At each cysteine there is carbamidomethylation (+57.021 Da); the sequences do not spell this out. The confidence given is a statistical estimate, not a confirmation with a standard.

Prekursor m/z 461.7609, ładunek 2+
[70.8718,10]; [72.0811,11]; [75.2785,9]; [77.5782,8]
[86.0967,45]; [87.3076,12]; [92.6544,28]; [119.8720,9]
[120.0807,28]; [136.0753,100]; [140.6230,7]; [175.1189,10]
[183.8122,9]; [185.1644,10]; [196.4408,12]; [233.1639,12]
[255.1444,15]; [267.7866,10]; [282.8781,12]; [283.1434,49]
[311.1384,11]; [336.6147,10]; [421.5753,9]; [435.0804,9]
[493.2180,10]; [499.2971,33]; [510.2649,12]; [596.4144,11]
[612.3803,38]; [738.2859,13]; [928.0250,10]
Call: FYILPNR
Estimated confidence: tentative, 45%
Runners-up: YFLVQPR - speculative, 5%; YFIVQPR - speculative, 5%
Annotated peaks, taking the likeliest candidate: y1 (175.1189); y4 (499.2971); y5 (612.3803); b2 (311.1384); a2 (283.1434); imm(L/I) (86.0967); imm(F) (120.0807); imm(Y) (136.0753)

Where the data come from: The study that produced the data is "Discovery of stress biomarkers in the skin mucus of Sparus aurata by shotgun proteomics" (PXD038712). The sample originates from Sparus aurata. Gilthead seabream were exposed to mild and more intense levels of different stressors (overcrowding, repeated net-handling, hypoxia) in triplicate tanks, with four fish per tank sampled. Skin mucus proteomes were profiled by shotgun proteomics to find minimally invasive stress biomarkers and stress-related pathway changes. Sample details: material: skin mucus; treatment: hypoxia. Proteolysis was carried out with trypsin. Mass spectrometer used: Q Exactive.